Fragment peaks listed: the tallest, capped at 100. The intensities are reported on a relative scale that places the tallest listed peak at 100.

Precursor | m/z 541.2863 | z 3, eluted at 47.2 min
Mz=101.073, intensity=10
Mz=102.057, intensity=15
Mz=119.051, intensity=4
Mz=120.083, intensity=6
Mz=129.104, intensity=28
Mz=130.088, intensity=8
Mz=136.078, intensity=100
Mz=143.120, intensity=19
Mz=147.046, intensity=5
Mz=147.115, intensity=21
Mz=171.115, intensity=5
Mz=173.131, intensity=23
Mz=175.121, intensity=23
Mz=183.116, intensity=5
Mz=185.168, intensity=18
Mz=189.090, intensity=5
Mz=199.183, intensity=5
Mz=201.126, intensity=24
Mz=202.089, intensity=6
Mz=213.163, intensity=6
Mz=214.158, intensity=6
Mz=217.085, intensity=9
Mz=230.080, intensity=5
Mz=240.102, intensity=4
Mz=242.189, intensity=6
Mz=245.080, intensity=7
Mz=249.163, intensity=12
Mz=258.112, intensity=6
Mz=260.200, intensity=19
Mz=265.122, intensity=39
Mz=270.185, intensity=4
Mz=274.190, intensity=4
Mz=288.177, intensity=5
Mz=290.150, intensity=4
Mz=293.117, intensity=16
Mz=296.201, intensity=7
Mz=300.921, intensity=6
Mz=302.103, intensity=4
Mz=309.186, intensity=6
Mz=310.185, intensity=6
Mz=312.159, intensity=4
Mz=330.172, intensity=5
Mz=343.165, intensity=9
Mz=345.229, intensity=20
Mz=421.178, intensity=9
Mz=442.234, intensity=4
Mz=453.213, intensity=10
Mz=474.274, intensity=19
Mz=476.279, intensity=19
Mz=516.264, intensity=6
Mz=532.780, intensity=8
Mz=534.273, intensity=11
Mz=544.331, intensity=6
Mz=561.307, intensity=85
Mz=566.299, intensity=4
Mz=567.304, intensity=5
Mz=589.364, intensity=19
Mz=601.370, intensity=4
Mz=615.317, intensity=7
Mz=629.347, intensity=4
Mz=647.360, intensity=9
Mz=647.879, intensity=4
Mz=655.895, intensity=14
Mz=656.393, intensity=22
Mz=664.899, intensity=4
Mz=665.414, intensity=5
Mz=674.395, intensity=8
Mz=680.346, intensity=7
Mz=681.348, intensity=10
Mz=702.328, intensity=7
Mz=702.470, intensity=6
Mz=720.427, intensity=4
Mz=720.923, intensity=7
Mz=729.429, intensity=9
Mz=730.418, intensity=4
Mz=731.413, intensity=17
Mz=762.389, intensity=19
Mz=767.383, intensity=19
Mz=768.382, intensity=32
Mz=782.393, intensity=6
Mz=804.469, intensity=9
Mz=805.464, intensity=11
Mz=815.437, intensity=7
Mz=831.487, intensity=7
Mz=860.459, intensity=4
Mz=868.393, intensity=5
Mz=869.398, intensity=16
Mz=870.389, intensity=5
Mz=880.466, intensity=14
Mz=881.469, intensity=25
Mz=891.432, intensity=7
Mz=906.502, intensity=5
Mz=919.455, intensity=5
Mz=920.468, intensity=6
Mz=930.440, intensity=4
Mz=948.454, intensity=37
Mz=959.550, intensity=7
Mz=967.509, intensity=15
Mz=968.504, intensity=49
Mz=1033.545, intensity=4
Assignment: ERFTLDEGLSEAVR
Match confidence: 0.99
Also possible: -
Modified residues: none | Chemical formula: C69H112N20O25 | Precursor error: +16.2 ppm | Matched intensity: 25% | Residues the ladder does not order: E1-T4
Ion assignments: 102.057 [a1]; 120.083 [immonium F]; 175.121 [y1]; 274.190 [y2]; 302.103 [internal DEG]; 312.159 [internal TLD-H2O]; 330.172 [internal TLD]; 345.229 [y3]; 474.274 [y4]; 516.264 [b4-H2O]; 534.273 [b4]; 561.307 [y5]; 629.347 [b5-H2O]; 647.360 [b5]; 674.395 [y6]; 731.413 [y7]; 762.389 [b6]; 860.459 [y8]; 891.432 [b7]; 930.440 [b8-H2O]; 948.454 [b8]
Another precursor seems to contribute: ISLSNLYDR, 2+, precursor 540.80. Ions: 201.126 [b2]; 290.150 [y2]; 453.213 [y3]; 566.299 [y4]; 680.346 [y5]; 767.383 [y6]; 880.466 [y7]

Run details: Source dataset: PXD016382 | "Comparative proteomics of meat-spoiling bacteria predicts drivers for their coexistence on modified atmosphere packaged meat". Recorded for this sample: material: bacterial cells; medium: meat simulation medium; time: exponential growth phase. Peptides were generated by digestion with trypsin. Spectra were acquired by HCD fragmentation; the instrument was Q Exactive HF-X.